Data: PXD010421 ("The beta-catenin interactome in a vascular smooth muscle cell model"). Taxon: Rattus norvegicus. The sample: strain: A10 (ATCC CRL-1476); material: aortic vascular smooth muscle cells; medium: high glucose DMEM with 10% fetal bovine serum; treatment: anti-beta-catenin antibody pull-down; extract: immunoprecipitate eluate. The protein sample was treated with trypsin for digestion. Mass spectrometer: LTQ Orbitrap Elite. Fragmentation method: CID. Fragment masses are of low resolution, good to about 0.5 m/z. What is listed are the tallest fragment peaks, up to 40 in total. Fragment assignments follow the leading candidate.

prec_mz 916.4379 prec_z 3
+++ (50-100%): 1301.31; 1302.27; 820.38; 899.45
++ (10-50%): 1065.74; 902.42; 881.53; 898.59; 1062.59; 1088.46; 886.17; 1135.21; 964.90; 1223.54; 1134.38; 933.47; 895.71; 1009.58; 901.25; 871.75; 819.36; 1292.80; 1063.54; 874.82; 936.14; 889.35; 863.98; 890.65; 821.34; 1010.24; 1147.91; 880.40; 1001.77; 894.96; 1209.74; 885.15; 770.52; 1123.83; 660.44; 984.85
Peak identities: y6 (660.44), y7 +C[Carbamidomethyl] (820.38), y8 +I (933.47), y9 +E (1062.59), y10 +F (1209.74), y19 2+ (1134.38), b7 (819.36), b20 2+ (1223.54), b22 2+ +GV (1301.31), y16 2+ or b16 2+ (964.90), y7 isotope (821.34), y9 isotope (1063.54)
Candidate sequences:
1. FFNAPLEVTEENFFEIC[Carbamidomethyl]DELGVK - probable
Modified residues: carbamidomethylation on C17
Theoretical neutral mass: 2746.2836 Da
Precursor mass error: +3.0 ppm
Explained intensity: 34%
Measured neutral mass: 2746.292 Da
Order taken from the database: F1-A4, P5-E7, V8-F13, D18-L20, G21-V22